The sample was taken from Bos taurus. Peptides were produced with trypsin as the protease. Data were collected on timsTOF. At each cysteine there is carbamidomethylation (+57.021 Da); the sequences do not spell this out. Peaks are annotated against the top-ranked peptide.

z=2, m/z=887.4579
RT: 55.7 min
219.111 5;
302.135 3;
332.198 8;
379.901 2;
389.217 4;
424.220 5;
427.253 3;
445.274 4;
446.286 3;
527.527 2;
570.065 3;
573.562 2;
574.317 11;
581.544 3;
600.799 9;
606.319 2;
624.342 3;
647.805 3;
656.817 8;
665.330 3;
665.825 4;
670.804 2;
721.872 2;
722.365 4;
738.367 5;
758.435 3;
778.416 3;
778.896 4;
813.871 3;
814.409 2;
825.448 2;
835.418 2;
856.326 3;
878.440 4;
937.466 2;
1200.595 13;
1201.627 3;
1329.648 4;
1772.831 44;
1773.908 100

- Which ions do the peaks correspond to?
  {"y4": 424.220, "y6": 624.342, "y7": 738.367, "y11": 1200.595, "y11++": 600.799, "y12": 1329.648, "y12++": 665.330, "y13++": 721.872, "y14++": 778.416, "b2": 219.111, "b3": 332.198, "b4": 445.274, "b5": 574.317, "b8": 937.466, "b15++": 814.409, "y6-H2O": 606.319, "y12-NH3++": 656.817, "precursor-H2O++": 878.440, "precursor": 1773.908}

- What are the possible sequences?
  AFLIEPEHVNTVGYGK (0.99)

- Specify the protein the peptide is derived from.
  Deubiquitinating protein VCPIP1 (VCPIP1, E1BCH9), residues 168 to 183.

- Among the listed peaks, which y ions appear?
  y4, y6, y7, y11, y12, y13 and y14.

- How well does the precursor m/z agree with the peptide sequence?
  Referenced to the computed m/z of 887.4621, the error is -4.8 ppm.

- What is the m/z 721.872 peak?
  Peak m/z 721.872 -> y13++: the last 13 residues (IEPEHVNTVGYGK), charge 2+.